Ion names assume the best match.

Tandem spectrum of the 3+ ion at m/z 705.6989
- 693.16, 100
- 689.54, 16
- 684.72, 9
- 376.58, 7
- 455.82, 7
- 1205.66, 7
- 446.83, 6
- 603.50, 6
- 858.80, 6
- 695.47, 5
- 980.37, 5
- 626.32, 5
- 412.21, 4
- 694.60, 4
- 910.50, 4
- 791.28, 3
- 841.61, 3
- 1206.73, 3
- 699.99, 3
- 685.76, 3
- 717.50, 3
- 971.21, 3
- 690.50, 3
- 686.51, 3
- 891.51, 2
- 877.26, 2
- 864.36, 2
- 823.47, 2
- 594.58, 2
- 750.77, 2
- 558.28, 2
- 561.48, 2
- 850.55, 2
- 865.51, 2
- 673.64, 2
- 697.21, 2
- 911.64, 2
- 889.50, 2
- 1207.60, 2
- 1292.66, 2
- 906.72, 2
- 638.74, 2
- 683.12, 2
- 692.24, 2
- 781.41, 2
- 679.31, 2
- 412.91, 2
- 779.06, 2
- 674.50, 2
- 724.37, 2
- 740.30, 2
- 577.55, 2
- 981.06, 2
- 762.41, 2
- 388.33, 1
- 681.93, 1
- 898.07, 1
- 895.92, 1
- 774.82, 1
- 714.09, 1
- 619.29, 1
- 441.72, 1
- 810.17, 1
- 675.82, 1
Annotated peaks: 455.82 (b7^2); 603.50 (y11^2); 626.32 (b10^2); 695.47 (b4); 717.50 (y7); 823.47 (b6); 864.36 (y8); 910.50 (b7); 911.64 (b7 isotope); 971.21 (b17^2); 1205.66 (y11); 1206.73 (y11 isotope)
Rank 1: [TMT6plex]-WAAHGASPEDFSLTLGAR
How sure: 0.99
Other contenders: none close
Mods: a TMT 6/10/11-plex tag on the N-terminus; Formula: C92[13C]4H144N25[15N]O28; Calculated monoisotopic mass: 2114.0748 Da; Protein match: Pleckstrin homology-like domain family B member 1 (PHLDB1, Q86UU1); Location: 495-512

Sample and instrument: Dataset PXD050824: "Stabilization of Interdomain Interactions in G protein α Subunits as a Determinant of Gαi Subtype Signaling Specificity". The sample was prepared from Homo sapiens. Proteolysis: trypsin. Instrument used: Orbitrap Fusion. Fragmentation used: CID. Expect fragment mass errors of up to 0.5 m/z.